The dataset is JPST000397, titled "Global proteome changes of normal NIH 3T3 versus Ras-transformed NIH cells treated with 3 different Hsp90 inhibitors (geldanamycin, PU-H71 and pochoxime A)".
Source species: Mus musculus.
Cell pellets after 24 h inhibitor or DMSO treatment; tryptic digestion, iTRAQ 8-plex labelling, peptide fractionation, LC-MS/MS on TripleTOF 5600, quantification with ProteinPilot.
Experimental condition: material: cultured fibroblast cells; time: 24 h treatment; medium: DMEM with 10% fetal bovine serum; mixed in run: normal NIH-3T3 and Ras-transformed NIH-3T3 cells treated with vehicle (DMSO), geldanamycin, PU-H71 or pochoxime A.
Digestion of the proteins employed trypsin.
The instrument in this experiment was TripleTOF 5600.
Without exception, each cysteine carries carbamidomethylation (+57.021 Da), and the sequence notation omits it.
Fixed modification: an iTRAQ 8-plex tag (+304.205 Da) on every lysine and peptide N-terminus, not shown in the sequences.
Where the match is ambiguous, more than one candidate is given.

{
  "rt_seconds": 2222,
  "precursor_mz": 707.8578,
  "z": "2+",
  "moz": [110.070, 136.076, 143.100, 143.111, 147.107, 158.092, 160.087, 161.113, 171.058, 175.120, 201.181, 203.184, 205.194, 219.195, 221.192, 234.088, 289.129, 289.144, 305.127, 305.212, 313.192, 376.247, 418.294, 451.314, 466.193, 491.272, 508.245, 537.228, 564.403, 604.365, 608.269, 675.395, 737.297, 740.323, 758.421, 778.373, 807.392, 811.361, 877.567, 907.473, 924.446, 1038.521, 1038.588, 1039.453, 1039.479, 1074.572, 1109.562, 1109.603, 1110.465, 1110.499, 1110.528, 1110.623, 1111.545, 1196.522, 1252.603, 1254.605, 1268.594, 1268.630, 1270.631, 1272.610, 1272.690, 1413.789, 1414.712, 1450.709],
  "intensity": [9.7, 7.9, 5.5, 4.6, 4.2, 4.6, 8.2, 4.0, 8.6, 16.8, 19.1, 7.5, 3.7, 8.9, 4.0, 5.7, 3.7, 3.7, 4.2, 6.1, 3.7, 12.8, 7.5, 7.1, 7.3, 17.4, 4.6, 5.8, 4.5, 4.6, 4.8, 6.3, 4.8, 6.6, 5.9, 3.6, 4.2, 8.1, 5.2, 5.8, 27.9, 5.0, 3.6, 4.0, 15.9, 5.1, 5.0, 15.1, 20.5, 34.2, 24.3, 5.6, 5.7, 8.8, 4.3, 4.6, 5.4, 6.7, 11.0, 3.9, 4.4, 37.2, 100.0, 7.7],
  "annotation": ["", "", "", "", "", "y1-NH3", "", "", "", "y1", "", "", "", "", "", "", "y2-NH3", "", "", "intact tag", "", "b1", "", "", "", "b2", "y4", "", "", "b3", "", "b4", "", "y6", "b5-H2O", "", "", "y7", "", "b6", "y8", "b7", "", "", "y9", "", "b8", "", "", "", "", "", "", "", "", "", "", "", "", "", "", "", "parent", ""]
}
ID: ADLATMMAMR
Estimated confidence: 0.99
Next best: none found
Modifications: only the fixed ones | Precursor error: -5.3 ppm | Explained intensity: 40% | Cleavages seen: 8 of 9 | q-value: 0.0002 | Protein: Matrix metalloproteinase-14 (Mmp14, P53690) | Position in protein: 80-89 | Neutral mass: 1413.701 Da